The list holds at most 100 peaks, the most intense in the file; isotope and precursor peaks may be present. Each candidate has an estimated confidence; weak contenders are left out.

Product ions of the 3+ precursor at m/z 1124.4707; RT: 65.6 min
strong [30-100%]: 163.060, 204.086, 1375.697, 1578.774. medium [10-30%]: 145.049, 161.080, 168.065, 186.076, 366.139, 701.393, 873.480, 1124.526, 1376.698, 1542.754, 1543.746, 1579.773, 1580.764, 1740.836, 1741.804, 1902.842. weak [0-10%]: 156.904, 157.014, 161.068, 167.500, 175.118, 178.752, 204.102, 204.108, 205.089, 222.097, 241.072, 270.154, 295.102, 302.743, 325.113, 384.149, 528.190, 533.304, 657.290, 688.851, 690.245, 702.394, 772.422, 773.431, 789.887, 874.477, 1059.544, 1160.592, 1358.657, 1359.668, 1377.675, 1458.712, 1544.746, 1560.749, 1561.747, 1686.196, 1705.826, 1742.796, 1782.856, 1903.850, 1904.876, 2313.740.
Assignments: 204.09 (HexNAc), 1578.77 (Y1), 1375.70 (Y0), 701.39 (y7), 1579.77 (Y1 M+1), 366.14 (HexHexNAc), 168.07 (HexNAc-2H2O), 1376.70 (Y0 M+1), 873.48 (y9), 186.08 (HexNAc-H2O), 1580.76 (Y1 M+2), 772.42 (y8), 702.39 (y7 M+1), 1059.54 (y10), 1160.59 (y11), 528.19 (Hex2HexNAc), 205.09 (HexNAc M+1), 789.89 (Y1++), 773.43 (y8 M+1), 874.48 (y9 M+1), 657.29 (b6-H2O), 533.30 (y5), 175.12 (y1)
Putative peptide: NTTWTAPAGTTVR plus an N-glycan near 1996 Da; its composition is open
Estimated probability: 90%

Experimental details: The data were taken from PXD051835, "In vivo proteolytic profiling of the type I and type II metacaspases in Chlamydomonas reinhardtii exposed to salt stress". The sample derives from Chlamydomonas reinhardtii. Sample details: material: cells; extract: N-terminal peptides enriched by strong cation exchange; mix: wild type (light label) and metacaspase mutant (heavy label). The peptides result from digestion with trypsin. Fragmentation: HCD; instrument: Q Exactive HF.